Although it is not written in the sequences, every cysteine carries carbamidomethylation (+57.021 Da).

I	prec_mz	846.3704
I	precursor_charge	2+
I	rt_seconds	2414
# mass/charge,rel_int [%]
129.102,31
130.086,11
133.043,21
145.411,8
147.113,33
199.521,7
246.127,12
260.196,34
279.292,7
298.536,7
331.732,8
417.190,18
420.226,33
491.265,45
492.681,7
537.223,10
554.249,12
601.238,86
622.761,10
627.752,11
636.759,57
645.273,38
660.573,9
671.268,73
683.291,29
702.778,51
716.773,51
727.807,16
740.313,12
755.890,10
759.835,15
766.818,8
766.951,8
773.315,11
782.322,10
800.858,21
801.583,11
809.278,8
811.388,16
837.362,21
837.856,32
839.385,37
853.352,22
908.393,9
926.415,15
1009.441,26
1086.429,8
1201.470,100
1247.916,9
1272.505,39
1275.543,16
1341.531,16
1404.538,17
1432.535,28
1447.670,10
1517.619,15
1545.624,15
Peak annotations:
147.113 y(1)
260.196 y(2)
420.226 y(3)
491.265 y(4)
853.352 y(7)
1009.441 y(9)
1275.543 y(11)
759.835 y(13)^2
417.190 b(3)
554.249 b(4)
683.291 b(5)
740.313 b(6)
839.385 b(7)
926.415 b(8)
1201.470 b(10)
601.238 b(10)^2
1272.505 b(11)
636.759 b(11)^2
1432.535 b(12)
716.773 b(12)^2
1545.624 b(13)
773.315 b(13)^2
129.102 y(1)-H2O
130.086 y(1)-NH3
537.223 b(4)-NH3
627.752 b(11)-H2O^2
811.388 a(7)
1404.538 a(12)
1517.619 a(13)
837.362 prec-H2O^2
837.856 prec-NH3^2
133.043 Imm-C(cam)
Leading candidate: (ac)-MSRHEGVSCDACLK (99%)
Formula: C66H110N22O24S3
Theoretical neutral mass: 1690.7225 Da
Share of listed intensity explained: 71%
Bond coverage: 11 of 13
Measured neutral mass: 1690.726 Da
Order not shown by the fragments: S2-R3, C9-D10

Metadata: Cleavage enzyme: trypsin. Peptides were fragmented with HCD and the spectra were recorded on Orbitrap Exploris 480.